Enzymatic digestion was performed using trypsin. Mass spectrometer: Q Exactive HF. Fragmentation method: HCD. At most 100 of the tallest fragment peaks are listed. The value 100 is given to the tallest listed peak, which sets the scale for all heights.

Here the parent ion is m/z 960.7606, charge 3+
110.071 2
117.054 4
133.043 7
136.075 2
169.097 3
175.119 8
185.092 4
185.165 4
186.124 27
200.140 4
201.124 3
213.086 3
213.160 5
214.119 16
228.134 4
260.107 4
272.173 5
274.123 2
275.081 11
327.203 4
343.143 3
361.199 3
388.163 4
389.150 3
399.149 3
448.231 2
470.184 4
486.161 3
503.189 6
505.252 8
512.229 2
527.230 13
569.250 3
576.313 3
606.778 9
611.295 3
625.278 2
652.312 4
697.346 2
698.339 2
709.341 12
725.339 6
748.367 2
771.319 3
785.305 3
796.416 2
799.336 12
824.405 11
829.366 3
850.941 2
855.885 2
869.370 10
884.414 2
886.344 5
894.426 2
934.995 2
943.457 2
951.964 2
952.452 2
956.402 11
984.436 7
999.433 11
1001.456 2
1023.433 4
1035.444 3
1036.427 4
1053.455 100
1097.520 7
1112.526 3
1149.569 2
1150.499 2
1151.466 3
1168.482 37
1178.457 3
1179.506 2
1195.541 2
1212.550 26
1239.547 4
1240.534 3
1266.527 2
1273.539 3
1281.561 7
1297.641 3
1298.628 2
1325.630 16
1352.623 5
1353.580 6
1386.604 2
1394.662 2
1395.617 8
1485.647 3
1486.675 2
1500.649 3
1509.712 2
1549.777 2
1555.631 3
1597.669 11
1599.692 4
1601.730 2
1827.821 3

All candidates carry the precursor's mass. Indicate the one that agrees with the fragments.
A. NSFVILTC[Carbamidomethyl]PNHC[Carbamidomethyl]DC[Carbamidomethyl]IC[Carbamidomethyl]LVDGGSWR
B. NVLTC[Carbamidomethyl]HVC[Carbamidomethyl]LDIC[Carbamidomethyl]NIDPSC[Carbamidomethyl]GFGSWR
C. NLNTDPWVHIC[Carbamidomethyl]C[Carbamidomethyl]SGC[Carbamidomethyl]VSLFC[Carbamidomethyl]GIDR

B.

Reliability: 99%
What each peak is: y9 (1053.46), y10 (1168.48), a2 (186.12), b10 (1212.55), b11 (1325.63), b2 (214.12), y9++ (527.23), y6 (709.34), y8 (956.40), int. C[Carbamidomethyl]N (275.08), b7 (824.41), y7 (869.37), b10++ (606.78), y4 (505.25), y12 (1395.62), y1 (175.12), b8 (984.44), C(cam) immonium (133.04), y11 (1281.56), b9 (1097.52), b6 (725.34), b23++ (1353.58), int. DIC[Carbamidomethyl]N (503.19), int. VL (213.16), b3 (327.20), int. IC[Carbamidomethyl]N (388.16), int. NI-CO (200.14), y9-NH3 (1036.43), int. VL-CO (185.17), int. VC[Carbamidomethyl] (260.11), int. PS (185.09), y5 (652.31), b13 (1599.69), int. NI (228.13), y9-H2O (1035.44), b15 (1827.82), y13 (1555.63), b12 (1485.65), y2 (361.20), int. DP (213.09), int. C[Carbamidomethyl]LD (389.15), a11 (1297.64), y10-NH3 (1151.47), y3 (448.23), b20-H2O++ (1179.51), H immonium (110.07), int. LTC[Carbamidomethyl]H (512.23), int. C[Carbamidomethyl]L (274.12), a7 (796.42), a6 (697.35)